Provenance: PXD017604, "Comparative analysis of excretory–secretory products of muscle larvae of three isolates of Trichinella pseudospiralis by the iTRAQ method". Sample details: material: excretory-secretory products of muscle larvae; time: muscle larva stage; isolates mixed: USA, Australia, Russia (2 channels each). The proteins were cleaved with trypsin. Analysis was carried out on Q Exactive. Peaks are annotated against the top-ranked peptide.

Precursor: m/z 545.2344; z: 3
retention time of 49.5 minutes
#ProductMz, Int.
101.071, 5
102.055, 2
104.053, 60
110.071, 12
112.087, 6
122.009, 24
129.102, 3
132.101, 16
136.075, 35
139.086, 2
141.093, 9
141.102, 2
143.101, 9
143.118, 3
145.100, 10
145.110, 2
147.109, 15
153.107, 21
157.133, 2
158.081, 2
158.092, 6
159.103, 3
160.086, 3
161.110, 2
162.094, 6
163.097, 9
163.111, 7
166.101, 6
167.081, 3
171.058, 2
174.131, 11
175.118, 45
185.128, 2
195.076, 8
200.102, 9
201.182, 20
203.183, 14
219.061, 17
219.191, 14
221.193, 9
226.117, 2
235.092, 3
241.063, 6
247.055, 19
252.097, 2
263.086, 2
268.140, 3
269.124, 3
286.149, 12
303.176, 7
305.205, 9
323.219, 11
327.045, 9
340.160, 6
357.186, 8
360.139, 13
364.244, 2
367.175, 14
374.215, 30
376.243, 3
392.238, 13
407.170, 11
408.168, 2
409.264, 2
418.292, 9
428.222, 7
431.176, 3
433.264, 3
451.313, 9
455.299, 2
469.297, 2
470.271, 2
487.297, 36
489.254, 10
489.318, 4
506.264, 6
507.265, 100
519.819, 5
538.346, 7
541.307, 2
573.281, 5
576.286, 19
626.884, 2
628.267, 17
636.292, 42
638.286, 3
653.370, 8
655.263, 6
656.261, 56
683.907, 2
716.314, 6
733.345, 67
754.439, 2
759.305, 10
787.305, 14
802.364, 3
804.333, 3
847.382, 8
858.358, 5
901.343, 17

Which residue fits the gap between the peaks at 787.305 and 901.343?
A residue mass of 114.043, that of asparagine (N), matches the observed gap of 114.038.

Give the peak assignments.
* 507.27 = b2
* 733.35 = y6
* 104.05 = Imm-M
* 656.26 = b3
* 175.12 = y1
* 636.29 = y5
* 487.30 = y4
* 374.22 = y3
* 247.06 = internal PC[+45.9877]
* 901.34 = b5
* 628.27 = a3
* 219.06 = internal PC[+45.9877]-CO
* 367.18 = y6^2
* 787.31 = b4
* 392.24 = b1
* 360.14 = internal PC[+45.9877]L
* 286.15 = y2-NH3
* 759.31 = a4
* 489.25 = b2-H2O
* 200.10 = internal AQ
* 847.38 = y7
* 357.19 = y3-NH3
* 303.18 = y2
* 158.09 = y1-NH3
* 716.31 = y6-NH3
* 112.09 = Imm-R-NH3
* 101.07 = Imm-Q
* 431.18 = internal PC[+45.9877]LA
* 235.09 = internal C[+45.9877]L-CO
* 263.09 = internal C[+45.9877]L
* 364.24 = a1
* 157.13 = internal LA-CO
* 185.13 = internal LA
* 470.27 = y4-NH3

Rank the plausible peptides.
[+304.2054]-SDC[+45.9877]MNPC[+45.9877]LAQR, 99%